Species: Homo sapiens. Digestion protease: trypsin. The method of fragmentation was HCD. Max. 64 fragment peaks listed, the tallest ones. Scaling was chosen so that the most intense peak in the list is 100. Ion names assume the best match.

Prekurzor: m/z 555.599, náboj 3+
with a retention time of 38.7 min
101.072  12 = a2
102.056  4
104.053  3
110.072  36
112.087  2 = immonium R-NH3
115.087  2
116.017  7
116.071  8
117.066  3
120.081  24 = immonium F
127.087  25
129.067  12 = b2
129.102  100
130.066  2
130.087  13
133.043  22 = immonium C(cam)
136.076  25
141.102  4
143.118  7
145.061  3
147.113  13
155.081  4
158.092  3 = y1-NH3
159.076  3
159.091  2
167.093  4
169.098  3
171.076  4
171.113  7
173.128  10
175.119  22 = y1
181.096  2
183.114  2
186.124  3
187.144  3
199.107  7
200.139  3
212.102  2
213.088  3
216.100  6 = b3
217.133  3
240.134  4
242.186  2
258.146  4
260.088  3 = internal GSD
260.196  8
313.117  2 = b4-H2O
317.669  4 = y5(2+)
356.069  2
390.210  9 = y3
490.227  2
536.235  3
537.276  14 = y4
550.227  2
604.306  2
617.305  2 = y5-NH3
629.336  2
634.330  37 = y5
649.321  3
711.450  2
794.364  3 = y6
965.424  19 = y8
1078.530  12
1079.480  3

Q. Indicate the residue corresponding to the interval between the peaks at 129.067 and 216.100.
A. Spacing 87.033 -> serine (S), residue mass 87.032.

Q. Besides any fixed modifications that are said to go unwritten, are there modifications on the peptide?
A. Yes, the peptide has carbamidomethylation on C11.

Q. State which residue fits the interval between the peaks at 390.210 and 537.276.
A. The gap amounts to 147.066; the matching residue is phenylalanine (F) at residue mass 147.068.

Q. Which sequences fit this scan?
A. AGSDGAKIGNC(cam)PFSQR
Estimated confidence: 99%
Alternative assignments: none close

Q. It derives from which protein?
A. Chloride intracellular channel protein 1 (CLIC1, O00299), residues 14 to 29.

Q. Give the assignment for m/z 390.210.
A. The ion y3 accounts for m/z 390.210: the last 3 residues (SQR), charge 1+.

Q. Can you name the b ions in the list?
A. b2 and b3.

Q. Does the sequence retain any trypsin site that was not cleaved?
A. 1, namely after K7.